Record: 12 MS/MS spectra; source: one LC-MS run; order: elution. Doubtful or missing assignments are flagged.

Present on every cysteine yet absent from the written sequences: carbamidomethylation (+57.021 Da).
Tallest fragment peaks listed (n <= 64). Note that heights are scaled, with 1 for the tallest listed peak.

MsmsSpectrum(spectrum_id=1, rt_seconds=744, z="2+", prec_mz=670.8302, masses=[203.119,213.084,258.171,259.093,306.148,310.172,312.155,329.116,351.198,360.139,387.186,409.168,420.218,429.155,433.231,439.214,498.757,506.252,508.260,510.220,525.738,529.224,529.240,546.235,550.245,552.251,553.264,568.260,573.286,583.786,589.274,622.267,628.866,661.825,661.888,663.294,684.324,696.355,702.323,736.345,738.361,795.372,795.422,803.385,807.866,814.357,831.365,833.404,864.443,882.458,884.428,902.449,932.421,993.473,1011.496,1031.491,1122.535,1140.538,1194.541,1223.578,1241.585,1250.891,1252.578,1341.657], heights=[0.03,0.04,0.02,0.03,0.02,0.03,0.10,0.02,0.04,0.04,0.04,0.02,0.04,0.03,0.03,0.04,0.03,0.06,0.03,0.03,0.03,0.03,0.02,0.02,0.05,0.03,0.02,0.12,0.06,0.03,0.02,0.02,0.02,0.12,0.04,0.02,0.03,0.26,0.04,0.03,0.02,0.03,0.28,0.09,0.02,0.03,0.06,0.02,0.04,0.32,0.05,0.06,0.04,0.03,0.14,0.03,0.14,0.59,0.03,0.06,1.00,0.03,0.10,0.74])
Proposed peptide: VTEESVKEEYK
Certainty: 0.99
Lower-ranked matches: -
Modified residues: none
Explained peaks: {"y10": 1241.585, "y9": 1140.538, "y7": 882.458, "y6": 795.422, "y5": 696.355, "y9-H2O": 1122.535, "y8": 1011.496, "y4": 568.260, "precursor-H2O²⁺": 661.825, "b3-H2O": 312.155, "y8²⁺": 506.252, "b8": 902.449, "y10-H2O": 1223.578, "b8-H2O": 884.428, "y4-H2O": 550.245, "int KEE": 387.186, "int TEE": 360.139, "y7-H2O": 864.443, "y3": 439.214, "y2": 310.172, "b9": 1031.491, "y8-H2O": 993.473, "int EE": 259.093, "b10": 1194.541, "b5": 546.235, "b10-NH3²⁺": 589.274}

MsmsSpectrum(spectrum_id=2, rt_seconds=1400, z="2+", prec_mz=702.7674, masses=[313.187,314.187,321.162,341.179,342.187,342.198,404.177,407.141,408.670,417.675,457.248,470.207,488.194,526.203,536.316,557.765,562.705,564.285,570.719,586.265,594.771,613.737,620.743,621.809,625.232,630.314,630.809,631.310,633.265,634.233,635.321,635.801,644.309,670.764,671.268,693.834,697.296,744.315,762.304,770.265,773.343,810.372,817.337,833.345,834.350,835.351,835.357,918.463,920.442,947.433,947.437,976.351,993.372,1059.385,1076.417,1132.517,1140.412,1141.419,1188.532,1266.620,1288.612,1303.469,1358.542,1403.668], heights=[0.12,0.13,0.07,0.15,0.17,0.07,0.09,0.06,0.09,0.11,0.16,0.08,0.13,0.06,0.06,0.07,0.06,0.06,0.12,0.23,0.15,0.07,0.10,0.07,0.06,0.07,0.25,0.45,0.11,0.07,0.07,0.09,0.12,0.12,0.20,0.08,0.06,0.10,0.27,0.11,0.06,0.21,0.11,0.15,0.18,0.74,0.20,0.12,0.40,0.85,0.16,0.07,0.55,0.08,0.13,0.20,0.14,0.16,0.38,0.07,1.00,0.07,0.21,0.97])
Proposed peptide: TYM(+15.99)CAEYCYK
Certainty: 0.99
Lower-ranked matches: -
Modified residues: oxidation on M3
Explained peaks: {"y7": 993.372, "y5": 762.304, "precursor-CH4SO²⁺ M+1": 671.268, "y8 M+1": 1141.419, "y6": 833.345, "y8": 1140.412, "y8-CH4SO": 1076.417, "y7-H2O²⁺": 488.194, "precursor-CH4SO²⁺": 670.764, "y4": 633.265, "y6-NH3²⁺": 408.670, "y3": 470.207, "y9": 1303.469, "y7-NH3": 976.351}

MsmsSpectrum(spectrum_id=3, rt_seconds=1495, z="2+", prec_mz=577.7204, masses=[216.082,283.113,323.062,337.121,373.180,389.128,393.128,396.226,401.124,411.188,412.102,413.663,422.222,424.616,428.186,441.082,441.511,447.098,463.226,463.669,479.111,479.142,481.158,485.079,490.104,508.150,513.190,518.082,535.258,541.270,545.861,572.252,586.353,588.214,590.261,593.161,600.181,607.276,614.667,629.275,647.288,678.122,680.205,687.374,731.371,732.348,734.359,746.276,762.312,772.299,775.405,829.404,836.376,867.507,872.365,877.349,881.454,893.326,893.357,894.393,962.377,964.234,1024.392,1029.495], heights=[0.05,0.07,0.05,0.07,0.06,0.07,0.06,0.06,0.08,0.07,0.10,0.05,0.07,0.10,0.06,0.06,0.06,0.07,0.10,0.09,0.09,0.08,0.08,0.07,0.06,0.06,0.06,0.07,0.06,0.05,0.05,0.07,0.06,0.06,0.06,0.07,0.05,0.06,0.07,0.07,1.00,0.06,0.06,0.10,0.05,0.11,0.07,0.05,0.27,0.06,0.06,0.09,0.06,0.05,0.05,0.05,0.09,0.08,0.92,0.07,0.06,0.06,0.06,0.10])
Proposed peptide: TCMDGGWDGR
Certainty: 0.90
Lower-ranked matches: -
Modified residues: only the fixed ones
Explained peaks: {"y6": 647.288, "y8": 893.357, "y7": 762.312, "y6-H2O": 629.275, "y5-H2O": 572.252, "b4": 508.150, "b3": 393.128, "y5": 590.261}

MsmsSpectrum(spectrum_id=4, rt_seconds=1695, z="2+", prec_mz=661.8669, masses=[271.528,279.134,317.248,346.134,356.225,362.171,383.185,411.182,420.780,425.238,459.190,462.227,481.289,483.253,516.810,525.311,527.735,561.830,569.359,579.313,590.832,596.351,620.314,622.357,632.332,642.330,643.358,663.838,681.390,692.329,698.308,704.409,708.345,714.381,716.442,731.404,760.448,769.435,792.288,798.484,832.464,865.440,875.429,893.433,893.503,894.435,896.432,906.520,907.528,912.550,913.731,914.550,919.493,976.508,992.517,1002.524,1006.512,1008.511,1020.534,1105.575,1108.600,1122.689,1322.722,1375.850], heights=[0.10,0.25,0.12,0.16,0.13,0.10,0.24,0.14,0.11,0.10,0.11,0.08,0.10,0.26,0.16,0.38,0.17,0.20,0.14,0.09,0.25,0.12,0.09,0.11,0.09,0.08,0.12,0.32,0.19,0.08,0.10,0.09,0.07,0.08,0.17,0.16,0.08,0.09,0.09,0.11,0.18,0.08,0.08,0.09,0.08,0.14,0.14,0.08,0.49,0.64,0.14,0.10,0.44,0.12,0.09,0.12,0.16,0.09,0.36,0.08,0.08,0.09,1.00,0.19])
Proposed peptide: AAMHPVTANLVAK
Certainty: 0.99
Lower-ranked matches: -
Modified residues: none
Explained peaks: {"precursor": 1322.722, "y9": 912.550, "y10²⁺": 525.311, "int PVTAN": 483.253, "y11²⁺": 590.832, "a4": 383.185, "y7": 716.442, "b10": 1006.512, "b4": 411.182, "y8-NH3": 798.484, "b9": 893.433, "b9-H2O": 875.429, "b11": 1105.575, "a9": 865.440, "b7": 708.345}

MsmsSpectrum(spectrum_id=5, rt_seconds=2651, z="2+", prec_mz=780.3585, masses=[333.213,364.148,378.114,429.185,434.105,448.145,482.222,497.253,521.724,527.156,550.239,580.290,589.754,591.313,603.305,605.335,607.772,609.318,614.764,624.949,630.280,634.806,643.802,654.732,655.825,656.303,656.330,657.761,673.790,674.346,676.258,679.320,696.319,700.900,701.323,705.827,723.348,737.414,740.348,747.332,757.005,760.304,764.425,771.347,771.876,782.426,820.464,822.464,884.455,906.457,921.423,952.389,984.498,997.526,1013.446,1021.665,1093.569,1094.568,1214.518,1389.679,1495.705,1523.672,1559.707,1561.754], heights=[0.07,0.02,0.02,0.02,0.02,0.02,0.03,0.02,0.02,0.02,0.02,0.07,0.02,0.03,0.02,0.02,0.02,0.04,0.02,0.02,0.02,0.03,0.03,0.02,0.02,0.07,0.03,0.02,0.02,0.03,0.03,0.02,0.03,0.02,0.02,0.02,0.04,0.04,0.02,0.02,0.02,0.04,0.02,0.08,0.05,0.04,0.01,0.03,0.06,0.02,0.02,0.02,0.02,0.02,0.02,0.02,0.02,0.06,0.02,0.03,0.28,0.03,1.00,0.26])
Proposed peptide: DASECLM(+15.99)KFESVK
Certainty: 0.90
Lower-ranked matches: -
Modified residues: oxidation on M7
Explained peaks: {"precursor-H2O²⁺": 771.347, "y3": 333.213, "y7": 884.455, "y6": 737.414, "y5": 609.318, "y10²⁺": 643.802, "b6": 676.258, "y10-H2O²⁺": 634.806, "y5-H2O": 591.313, "y9-CH4SO": 1093.569, "b11²⁺": 657.761, "y8": 997.526}

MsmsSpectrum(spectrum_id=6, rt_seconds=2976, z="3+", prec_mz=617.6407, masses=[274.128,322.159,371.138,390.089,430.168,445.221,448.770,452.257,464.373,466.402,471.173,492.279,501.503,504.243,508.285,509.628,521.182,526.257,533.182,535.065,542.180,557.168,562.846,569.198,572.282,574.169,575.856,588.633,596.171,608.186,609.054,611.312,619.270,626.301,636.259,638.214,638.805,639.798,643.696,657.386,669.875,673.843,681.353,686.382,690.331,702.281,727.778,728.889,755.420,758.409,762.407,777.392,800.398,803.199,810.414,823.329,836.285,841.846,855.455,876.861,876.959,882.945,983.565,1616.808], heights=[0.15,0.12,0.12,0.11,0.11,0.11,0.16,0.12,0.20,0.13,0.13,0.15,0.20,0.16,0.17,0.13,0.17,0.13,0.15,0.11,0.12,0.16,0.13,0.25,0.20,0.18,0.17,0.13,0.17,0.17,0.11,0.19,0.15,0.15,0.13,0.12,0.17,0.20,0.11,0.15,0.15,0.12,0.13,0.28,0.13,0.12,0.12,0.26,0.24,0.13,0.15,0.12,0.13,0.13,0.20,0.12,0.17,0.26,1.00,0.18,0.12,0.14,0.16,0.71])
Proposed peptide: SFCSCLIKPGAGSPELK
Certainty: 0.90
Lower-ranked matches: -
Modified residues: only the fixed ones
Explained peaks: {"y9": 855.455, "y15": 1616.808, "y14²⁺": 728.889, "b12²⁺": 639.798, "int CSCL": 521.182, "y10": 983.565, "y10²⁺": 492.279, "y15-NH3²⁺": 800.398, "y16³⁺": 588.633, "y8": 758.409}

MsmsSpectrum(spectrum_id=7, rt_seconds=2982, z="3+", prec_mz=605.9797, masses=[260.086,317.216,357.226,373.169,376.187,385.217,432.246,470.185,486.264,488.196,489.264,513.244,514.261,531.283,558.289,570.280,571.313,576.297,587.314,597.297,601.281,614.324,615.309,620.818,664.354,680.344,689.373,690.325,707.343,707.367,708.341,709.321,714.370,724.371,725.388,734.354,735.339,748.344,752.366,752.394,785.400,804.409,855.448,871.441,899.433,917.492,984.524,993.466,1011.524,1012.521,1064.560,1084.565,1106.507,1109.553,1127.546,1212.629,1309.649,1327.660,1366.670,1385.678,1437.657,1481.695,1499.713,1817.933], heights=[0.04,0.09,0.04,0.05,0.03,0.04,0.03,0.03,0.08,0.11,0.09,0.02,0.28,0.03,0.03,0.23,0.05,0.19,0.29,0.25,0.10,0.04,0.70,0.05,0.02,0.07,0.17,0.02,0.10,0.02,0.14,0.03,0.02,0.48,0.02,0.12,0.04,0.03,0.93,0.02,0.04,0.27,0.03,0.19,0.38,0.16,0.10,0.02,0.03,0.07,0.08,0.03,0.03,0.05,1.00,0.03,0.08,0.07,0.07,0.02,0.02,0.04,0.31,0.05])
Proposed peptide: RVEETHFIDLSGDIGK
Certainty: 0.99
Lower-ranked matches: -
Modified residues: none
Explained peaks: {"b9": 1127.546, "b6": 752.366, "b5": 615.309, "a6": 724.371, "b7": 899.433, "b13": 1499.713, "a5": 587.314, "b4": 514.261, "y8": 804.409, "b5-H2O": 597.297, "y6": 576.297, "a7": 871.441, "y9": 917.492, "b6-H2O": 734.354, "a8": 984.524, "y3": 317.216, "y5": 489.264, "a4": 486.264, "b11-H2O": 1309.649, "y10": 1064.560, "b8": 1012.521, "b11": 1327.660, "b12-H2O": 1366.670, "int DLSG": 373.169, "b10²⁺": 620.818, "b6-NH3": 735.339, "b13-H2O": 1481.695, "int SGD": 260.086, "a3": 357.226, "b3": 385.217, "y6-H2O": 558.289, "int FID": 376.187, "y4": 432.246, "int HFID": 513.244}

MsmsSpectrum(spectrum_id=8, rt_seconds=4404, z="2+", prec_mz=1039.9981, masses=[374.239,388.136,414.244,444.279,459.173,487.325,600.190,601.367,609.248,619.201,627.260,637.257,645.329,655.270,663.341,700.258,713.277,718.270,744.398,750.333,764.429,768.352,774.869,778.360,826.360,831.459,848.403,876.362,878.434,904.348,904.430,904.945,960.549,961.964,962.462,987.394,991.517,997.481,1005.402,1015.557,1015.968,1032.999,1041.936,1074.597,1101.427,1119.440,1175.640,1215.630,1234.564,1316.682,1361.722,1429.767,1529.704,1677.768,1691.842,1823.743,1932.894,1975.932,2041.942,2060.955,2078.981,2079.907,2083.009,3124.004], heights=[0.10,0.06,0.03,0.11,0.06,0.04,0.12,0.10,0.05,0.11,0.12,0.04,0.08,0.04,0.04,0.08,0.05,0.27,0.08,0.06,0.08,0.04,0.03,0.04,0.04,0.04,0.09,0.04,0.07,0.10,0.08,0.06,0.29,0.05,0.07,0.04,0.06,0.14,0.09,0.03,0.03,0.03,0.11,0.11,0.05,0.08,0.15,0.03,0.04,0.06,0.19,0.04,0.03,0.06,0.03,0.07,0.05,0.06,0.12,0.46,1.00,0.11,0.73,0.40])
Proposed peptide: EEEACVWTNPVYNIQVK
Certainty: 0.99
Lower-ranked matches: -
Modified residues: only the fixed ones
Explained peaks: {"precursor": 2078.981, "y8": 960.549, "b6": 718.270, "y11": 1361.722, "y10": 1175.640, "y9": 1074.597, "b5": 619.201, "b7": 904.348, "y3": 374.239, "y5": 601.367, "b8": 1005.402, "y6": 764.429, "b6-H2O": 700.258, "b9": 1119.440, "b4": 459.173, "b3": 388.136, "b16": 1932.894, "b9-H2O": 1101.427, "y4": 487.325, "b8-H2O": 987.394, "y14": 1691.842}

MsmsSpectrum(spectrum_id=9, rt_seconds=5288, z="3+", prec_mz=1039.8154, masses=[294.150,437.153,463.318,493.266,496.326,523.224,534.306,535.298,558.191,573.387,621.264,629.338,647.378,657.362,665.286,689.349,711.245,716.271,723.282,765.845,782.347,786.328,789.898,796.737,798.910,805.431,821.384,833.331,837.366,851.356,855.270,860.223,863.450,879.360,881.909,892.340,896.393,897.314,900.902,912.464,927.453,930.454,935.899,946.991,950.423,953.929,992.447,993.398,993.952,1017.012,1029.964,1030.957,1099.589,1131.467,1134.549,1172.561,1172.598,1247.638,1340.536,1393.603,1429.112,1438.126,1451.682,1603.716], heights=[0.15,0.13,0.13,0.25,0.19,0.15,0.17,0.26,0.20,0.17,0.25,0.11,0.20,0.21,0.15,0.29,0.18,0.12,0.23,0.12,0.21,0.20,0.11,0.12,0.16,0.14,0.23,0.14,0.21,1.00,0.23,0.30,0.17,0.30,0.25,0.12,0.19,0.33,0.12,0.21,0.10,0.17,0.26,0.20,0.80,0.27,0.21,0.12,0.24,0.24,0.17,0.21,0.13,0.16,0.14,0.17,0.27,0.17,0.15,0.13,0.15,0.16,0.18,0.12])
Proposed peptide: IISGYIMM(+15.99)TGM(+15.99)YYNAELAIVETECNAK
Certainty: 0.35
Lower-ranked matches: IISGYIM(+15.99)M(+15.99)TGMYYNAELAIVETECNAK 0.30; IISGYIM(+15.99)MTGM(+15.99)YYNAELAIVETECNAK 0.25
Localization is not certain.
Explained peaks, taking the likeliest candidate: {"y7": 851.356, "y8": 950.423, "y5": 621.264, "b6": 647.378, "y11": 1247.638, "y7-H2O": 833.331, "y10": 1134.549, "int MM(+15.99)TG": 437.153, "b12": 1393.603}

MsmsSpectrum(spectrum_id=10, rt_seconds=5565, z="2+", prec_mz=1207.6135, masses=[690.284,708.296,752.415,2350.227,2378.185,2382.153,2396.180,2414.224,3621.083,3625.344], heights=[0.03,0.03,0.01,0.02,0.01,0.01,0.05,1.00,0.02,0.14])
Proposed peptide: GGGYGSTQPTM(+15.99)VVLQGLSEYLIK
Certainty: 0.60
Lower-ranked matches: something unlisted 0.40
Explained peaks: {"precursor": 2414.224, "b8": 708.296, "b8-H2O": 690.284, "y6": 752.415}

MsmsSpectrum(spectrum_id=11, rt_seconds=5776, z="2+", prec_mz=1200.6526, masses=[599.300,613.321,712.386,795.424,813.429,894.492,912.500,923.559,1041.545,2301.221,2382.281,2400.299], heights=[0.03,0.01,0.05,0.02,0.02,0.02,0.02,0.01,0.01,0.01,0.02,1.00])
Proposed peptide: VPTTEAITVETTAYALLTAVAHK
Certainty: 0.90
Lower-ranked matches: -
Modified residues: none
Explained peaks: {"precursor": 2400.299, "b7": 712.386, "b6": 599.300, "b9-H2O": 894.492, "b8": 813.429, "b8-H2O": 795.424, "b9": 912.500, "y9": 923.559, "y22": 2301.221, "b10": 1041.545}

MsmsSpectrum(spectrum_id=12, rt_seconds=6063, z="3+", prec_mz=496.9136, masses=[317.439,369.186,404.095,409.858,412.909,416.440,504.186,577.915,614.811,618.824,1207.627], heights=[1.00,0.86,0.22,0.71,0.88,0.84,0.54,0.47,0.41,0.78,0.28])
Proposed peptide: HDEVQKPQSQHR
Certainty: 0.60
Lower-ranked matches: something unlisted 0.40
Explained peaks: {"b6²⁺": 369.186, "y10²⁺": 618.824}

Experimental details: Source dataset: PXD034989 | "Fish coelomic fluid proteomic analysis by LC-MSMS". Protein digestion was performed with trypsin. Measured on timsTOF Pro.